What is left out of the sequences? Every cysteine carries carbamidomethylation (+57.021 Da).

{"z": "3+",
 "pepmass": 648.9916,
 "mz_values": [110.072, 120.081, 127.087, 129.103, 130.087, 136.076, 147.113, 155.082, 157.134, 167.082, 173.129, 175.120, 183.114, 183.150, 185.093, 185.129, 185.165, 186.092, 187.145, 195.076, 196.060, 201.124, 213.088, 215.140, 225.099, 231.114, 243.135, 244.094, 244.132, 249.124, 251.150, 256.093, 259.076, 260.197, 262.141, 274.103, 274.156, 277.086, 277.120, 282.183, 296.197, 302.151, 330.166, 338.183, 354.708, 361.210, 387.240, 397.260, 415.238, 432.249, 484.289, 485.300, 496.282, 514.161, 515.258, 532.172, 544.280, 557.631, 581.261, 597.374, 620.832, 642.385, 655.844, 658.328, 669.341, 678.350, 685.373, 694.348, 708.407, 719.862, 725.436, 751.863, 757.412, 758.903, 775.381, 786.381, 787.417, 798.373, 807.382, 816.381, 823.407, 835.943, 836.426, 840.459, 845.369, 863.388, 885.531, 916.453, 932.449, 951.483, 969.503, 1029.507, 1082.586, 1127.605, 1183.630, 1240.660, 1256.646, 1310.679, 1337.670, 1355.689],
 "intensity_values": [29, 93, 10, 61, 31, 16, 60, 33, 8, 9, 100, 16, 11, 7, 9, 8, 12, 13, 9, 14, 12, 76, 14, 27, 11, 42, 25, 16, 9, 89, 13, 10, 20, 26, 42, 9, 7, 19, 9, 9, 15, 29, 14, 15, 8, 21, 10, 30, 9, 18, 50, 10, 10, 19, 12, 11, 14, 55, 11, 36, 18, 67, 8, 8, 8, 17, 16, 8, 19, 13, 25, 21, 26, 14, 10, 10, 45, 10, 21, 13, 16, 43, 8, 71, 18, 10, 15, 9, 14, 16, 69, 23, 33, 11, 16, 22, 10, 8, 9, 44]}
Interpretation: ISIEM(+15.99)N(+0.98)GTLEDQLSHLK
Confidence in the match: very high, 99%
Chemical formula: C82H137N21O31S
Precursor mass error: +1.0 ppm
Matched intensity: 52%
From protein: Alpha-actinin-4 (ACTN4, O43707)
Neutral mass: 1943.953 Da
Residues whose order the peaks leave open: none
Fragment ions:
110.072 imm. H
129.103 y1-H2O
130.087 y1-NH3
147.113 y1
173.129 a2
183.114 b2-H2O
187.145 int TL-CO
201.124 b2
215.140 int TL
225.099 int SH
243.135 int IE
244.094 int DQ
251.150 int HL
256.093 int N(+0.98)GT-H2O
259.076 int EM(+15.99)-H2O
260.197 y2
274.103 int N(+0.98)GT
277.086 int EM(+15.99)
296.197 b3-H2O
330.166 int SIE
338.183 int LSH
354.708 y6-NH3++
397.260 y3
484.289 y4
597.374 y5
620.832 y11++
669.341 y12-H2O++
678.350 y12++
708.407 y6-NH3
719.862 y13-CH4SO++
725.436 y6
751.863 y13++
807.382 y14-H2O++
816.381 y14++
840.459 y7
845.369 b8-H2O
863.388 b8
916.453 y16++
951.483 y8-H2O
969.503 y8
1082.586 y9
1183.630 y10
1240.660 y11
1337.670 y12-H2O
1355.689 y12

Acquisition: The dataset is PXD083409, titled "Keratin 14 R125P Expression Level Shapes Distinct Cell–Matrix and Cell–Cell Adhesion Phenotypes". Taxon: Homo sapiens. Sample conditions: material: integrin adhesion complexes from keratinocytes; time: 72 h culture; extract: DTBP-crosslinked integrin adhesion complex isolation, in-gel trypsin digestion. Protease for the digest: trypsin. Measurements were performed with Q Exactive HF as the instrument.